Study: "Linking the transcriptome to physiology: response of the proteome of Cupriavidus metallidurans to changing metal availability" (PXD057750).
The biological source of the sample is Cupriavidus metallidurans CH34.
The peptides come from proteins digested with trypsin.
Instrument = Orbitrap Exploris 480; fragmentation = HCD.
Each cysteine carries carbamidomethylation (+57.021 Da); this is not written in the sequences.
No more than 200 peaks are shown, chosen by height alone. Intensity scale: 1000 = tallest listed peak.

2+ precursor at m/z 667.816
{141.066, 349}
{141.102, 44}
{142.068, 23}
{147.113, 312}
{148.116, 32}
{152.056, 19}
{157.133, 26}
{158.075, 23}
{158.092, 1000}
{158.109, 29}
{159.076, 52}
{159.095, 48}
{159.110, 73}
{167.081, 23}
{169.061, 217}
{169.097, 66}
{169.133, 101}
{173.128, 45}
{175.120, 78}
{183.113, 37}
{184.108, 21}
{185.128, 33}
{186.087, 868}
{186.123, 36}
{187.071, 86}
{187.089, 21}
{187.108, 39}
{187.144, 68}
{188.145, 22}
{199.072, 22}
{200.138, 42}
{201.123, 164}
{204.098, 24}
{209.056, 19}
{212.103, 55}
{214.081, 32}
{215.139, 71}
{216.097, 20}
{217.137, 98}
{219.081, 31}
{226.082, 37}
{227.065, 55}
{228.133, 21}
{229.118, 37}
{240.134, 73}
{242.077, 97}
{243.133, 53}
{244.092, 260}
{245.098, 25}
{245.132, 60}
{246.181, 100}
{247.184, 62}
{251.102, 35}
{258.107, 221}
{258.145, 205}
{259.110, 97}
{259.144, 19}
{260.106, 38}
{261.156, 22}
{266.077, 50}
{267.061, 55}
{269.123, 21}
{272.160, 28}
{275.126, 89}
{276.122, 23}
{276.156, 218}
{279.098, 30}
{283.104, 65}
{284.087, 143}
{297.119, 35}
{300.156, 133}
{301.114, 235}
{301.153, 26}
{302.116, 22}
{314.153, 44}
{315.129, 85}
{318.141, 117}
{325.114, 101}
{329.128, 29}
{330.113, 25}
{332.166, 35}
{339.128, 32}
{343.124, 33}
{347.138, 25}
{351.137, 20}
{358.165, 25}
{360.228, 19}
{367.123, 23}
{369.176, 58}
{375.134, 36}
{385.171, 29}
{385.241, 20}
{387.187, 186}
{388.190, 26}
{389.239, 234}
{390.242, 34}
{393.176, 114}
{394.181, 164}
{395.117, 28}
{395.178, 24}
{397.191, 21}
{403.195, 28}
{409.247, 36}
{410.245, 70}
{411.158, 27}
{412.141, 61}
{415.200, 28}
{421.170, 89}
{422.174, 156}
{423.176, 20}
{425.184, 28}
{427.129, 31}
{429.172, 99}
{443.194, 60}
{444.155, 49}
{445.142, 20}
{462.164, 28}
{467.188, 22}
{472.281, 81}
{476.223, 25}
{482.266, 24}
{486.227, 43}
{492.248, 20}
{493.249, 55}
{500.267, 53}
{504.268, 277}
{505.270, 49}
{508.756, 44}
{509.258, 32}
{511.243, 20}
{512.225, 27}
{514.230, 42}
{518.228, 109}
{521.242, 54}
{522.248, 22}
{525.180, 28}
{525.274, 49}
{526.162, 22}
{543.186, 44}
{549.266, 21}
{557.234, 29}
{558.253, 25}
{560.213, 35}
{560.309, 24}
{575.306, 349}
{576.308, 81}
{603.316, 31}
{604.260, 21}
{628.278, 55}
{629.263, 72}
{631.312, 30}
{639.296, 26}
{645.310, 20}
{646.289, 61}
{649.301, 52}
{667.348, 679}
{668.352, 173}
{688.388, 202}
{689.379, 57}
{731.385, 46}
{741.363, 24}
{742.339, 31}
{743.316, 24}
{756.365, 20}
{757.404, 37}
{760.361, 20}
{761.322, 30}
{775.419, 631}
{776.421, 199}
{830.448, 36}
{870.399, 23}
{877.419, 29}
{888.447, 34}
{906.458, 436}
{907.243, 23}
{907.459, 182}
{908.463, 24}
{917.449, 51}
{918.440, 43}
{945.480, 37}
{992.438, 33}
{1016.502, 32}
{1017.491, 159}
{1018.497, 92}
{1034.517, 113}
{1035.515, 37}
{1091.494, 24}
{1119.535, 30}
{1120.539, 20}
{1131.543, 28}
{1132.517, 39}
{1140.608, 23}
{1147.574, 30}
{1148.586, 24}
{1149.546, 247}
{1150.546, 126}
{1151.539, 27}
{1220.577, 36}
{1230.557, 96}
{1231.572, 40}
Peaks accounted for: y1+ (147.113), y2+ (276.156), y3+ (389.239), y4+ (504.268), y5+ (575.306), y6+ (688.388), y7+ (775.419), y8+ (906.458), y9+ (1034.517), y10+ (1149.546), y11+ (1220.577), b2+ (186.087), b3+ (301.114), b4+ (429.172), b5+ (560.213), y2-H2O+ (258.145), y7-H2O+ (757.404), y8-H2O+ (888.447), y9-H2O+ (1016.502), y9-NH3+ (1017.491), y9-H2O++ (508.756), y10-H2O+ (1131.543), y10-NH3+ (1132.517), b2-NH3+ (169.061), b3-H2O+ (283.104), b3-NH3+ (284.087), b4-H2O+ (411.158), b5-NH3+ (543.186), a2+ (158.092), LA-CO internal (157.133), AD-CO internal (159.076), SL-CO internal (173.128), SL-H2O internal (183.113), LA internal (185.128), AD internal (187.071), SL internal (201.123), IE-CO internal (215.139), DQ-CO internal (216.097), MS internal (219.081), DI internal (229.118), IE internal (243.133), DQ internal (244.092), QM internal (260.106), SLA internal (272.160), LAD internal (300.156), MSL-H2O internal (314.153), ADQ internal (315.129), QMS-H2O internal (329.128), MSL internal (332.166), QMS internal (347.138), DQM internal (375.134), SLAD internal (387.187), DQMS internal (462.164), y1+ 13C (148.116), a2+ 13C (159.095), b2+ 13C (187.089), DQ internal 13C (245.098), b3+ 13C (302.116), SLAD internal 13C (388.190), y3+ 13C (390.242), y4+ 13C (505.270), y9-H2O++ 13C (509.258), y5+ 13C (576.308), y7+ 13C (776.421), y8+ 13C (907.459), y8+ 13C2 (908.463), y9-NH3+ 13C (1018.497), y9+ 13C (1035.515), y10+ 13C (1150.546), y10+ 13C2 (1151.539)
Proposed peptide: NADQMSLADIEK
Match confidence: 0.99
Next best: -
Molecular formula: C54H91N15O22S
Calculated mass: 1333.6184 Da
Share of listed intensity explained: 57%
Backbone bonds with an ion: 11 of 11
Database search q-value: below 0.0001
Precursor neutral mass: 1333.617 Da